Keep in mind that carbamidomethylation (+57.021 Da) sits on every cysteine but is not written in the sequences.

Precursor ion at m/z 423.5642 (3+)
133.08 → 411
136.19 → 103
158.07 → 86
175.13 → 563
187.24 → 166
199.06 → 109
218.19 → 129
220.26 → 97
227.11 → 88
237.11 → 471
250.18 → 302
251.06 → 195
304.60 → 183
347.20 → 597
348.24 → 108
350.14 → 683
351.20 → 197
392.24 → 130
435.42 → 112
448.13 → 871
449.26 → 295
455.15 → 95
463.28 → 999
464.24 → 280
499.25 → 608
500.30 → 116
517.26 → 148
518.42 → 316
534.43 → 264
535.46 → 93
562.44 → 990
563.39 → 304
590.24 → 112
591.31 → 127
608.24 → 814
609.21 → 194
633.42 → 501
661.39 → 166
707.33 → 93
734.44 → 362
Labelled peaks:
ion	m/z
y1 +R	175.13
y3 +GD	347.20
y4 +T	448.13
y5 +C	608.24
y5++	304.60
y6 +V	707.33
y9++ +LLV	517.26
b2 +VH	237.11
b3 +L	350.14
b4 +L	463.28
b5 +V	562.44
b6 +V	661.39
y1-NH3	158.07
y5-H2O	590.24
b3 isotope	351.20
y4 isotope	449.26
b4 isotope	464.24
b5 isotope	563.39
y5 isotope	609.21
Potential peptides:
* VHLLVVCTGDR | 99%
Source protein: ATP synthase gamma chain (atpG, A9W2R2)
Location: 78-88
Organism: Methylorubrum extorquens
Neutral mass: 1267.671 Da

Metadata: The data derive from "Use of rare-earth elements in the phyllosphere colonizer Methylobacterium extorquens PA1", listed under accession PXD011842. Organism(s): Methylorubrum extorquens PA1. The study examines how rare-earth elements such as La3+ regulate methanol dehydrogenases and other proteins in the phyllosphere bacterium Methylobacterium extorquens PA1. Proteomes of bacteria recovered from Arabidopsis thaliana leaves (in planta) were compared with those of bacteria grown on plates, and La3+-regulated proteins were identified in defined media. Recorded for this sample: strain: PA1; material: bacterial cells. Peptides were generated by digestion with trypsin. The fragmentation method was HCD, and the measurements were made on Orbitrap Fusion. Fragments were measured at unit resolution, so match them within 0.5 m/z.